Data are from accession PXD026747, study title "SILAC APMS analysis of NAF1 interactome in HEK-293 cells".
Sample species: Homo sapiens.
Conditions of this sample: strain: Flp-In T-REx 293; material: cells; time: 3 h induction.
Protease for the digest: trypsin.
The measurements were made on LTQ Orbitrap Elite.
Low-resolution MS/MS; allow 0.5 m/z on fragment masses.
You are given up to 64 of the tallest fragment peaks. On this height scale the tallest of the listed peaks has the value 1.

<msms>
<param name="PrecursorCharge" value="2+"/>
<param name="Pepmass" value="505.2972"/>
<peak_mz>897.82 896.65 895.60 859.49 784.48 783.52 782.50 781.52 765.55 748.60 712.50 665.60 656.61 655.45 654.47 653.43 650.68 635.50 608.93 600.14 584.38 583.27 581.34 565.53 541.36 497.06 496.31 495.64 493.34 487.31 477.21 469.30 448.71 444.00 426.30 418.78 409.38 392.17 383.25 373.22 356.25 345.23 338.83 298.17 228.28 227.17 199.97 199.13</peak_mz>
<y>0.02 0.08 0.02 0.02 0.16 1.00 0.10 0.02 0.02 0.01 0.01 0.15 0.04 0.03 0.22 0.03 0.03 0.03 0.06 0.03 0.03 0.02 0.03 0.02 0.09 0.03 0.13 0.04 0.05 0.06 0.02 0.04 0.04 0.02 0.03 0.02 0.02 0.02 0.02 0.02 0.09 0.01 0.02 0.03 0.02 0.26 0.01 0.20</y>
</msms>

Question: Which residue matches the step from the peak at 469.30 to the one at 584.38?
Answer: The gap equals 115.08 and corresponds to aspartate (D), which has a residue mass of 115.03.

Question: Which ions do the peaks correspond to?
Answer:
ion	m/z
y2 +FK(+4.03)	298.17
y3 +Q	426.30
y4 +D	541.36
y5 +L	654.47
y6 +E	783.52
y7 +L	896.65
y7++	448.71
b2 +IL	227.17
b3 +E	356.25
b4 +L	469.30
b5 +D	584.38
b7 +QF	859.49
y6-H2O	765.55
a2	199.13
p-H2O++	496.31
y5 iso1	655.45
y6 iso1	784.48
y7 iso1	897.82

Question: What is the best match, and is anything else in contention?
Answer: ILELDQFK(+4.03)
Posterior probability: 0.99

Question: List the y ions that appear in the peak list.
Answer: y2, y3, y4, y5, y6 and y7.